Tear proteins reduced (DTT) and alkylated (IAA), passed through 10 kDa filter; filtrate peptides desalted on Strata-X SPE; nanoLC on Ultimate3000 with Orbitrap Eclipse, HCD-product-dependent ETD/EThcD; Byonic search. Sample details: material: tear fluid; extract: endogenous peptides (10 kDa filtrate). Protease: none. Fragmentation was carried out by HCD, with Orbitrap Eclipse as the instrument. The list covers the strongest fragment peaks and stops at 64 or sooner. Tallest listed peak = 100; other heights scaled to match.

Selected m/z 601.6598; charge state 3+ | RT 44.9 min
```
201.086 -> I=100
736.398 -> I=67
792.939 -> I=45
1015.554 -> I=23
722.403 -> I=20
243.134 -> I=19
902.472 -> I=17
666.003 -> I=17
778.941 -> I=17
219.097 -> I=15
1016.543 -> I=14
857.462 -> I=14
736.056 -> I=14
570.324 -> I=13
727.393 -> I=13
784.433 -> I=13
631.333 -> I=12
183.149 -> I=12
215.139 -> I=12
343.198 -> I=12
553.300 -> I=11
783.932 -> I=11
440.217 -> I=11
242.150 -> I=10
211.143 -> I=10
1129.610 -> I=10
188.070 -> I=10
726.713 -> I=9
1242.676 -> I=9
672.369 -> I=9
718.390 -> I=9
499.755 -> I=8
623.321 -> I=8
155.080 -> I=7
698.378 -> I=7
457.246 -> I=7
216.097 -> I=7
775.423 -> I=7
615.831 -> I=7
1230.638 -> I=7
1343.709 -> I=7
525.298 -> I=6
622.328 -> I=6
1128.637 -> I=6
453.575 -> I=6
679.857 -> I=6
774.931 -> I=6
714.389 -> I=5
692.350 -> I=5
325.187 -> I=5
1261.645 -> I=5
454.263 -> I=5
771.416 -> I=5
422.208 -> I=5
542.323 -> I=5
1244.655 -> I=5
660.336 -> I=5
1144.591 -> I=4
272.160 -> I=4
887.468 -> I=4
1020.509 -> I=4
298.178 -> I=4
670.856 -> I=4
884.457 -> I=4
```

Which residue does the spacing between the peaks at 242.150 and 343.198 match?
The peaks are 101.048 apart, matching threonine (T) with residue mass 101.048.

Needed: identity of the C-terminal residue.
Alanine, A.

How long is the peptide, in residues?
A total of 17 residues.

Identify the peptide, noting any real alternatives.
AGITNLKKC[Carbamidomethyl]STSPLLEA
Estimated probability: 0.99

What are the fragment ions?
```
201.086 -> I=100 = y2-H2O
736.398 -> I=67 = b14++
792.939 -> I=45 = b15++
1015.554 -> I=23 = ?
722.403 -> I=20 = ?
243.134 -> I=19 = internal-LE
902.472 -> I=17 = ?
666.003 -> I=17 = ?
778.941 -> I=17 = ?
219.097 -> I=15 = y2
1016.543 -> I=14 = ?
857.462 -> I=14 = b16++
736.056 -> I=14 = ?
570.324 -> I=13 = b6
727.393 -> I=13 = b14-H2O++
784.433 -> I=13 = b15-NH3++
631.333 -> I=12 = b12++
183.149 -> I=12 = internal-PL-CO
215.139 -> I=12 = internal-IT
343.198 -> I=12 = b4
553.300 -> I=11 = b6-NH3
783.932 -> I=11 = b15-H2O++
440.217 -> I=11 = b5-NH3
242.150 -> I=10 = b3
211.143 -> I=10 = internal-PL
1129.610 -> I=10 = ?
188.070 -> I=10 = ?
726.713 -> I=9 = ?
1242.676 -> I=9 = ?
672.369 -> I=9 = ?
718.390 -> I=9 = ?
499.755 -> I=8 = ?
623.321 -> I=8 = ?
155.080 -> I=7 = ?
698.378 -> I=7 = ?
457.246 -> I=7 = b5
216.097 -> I=7 = internal-TN
775.423 -> I=7 = ?
615.831 -> I=7 = ?
1230.638 -> I=7 = ?
1343.709 -> I=7 = ?
525.298 -> I=6 = ?
622.328 -> I=6 = b12-H2O++
1128.637 -> I=6 = ?
453.575 -> I=6 = ?
679.857 -> I=6 = b13++
774.931 -> I=6 = ?
714.389 -> I=5 = ?
692.350 -> I=5 = ?
325.187 -> I=5 = b4-H2O
1261.645 -> I=5 = b12
454.263 -> I=5 = ?
771.416 -> I=5 = ?
422.208 -> I=5 = ?
542.323 -> I=5 = y5
1244.655 -> I=5 = ?
660.336 -> I=5 = ?
1144.591 -> I=4 = ?
272.160 -> I=4 = internal-GIT
887.468 -> I=4 = ?
1020.509 -> I=4 = ?
298.178 -> I=4 = internal-SPL
670.856 -> I=4 = b13-H2O++
884.457 -> I=4 = ?
```

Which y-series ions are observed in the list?
y2 and y5.

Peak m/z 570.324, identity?
m/z 570.324: b6, the first 6 residues (AGITNL), charge 1+.

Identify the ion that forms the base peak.
m/z 201.086 is identified as y2-H2O, representing the last 2 residues (EA), charge 1+ after loss of water.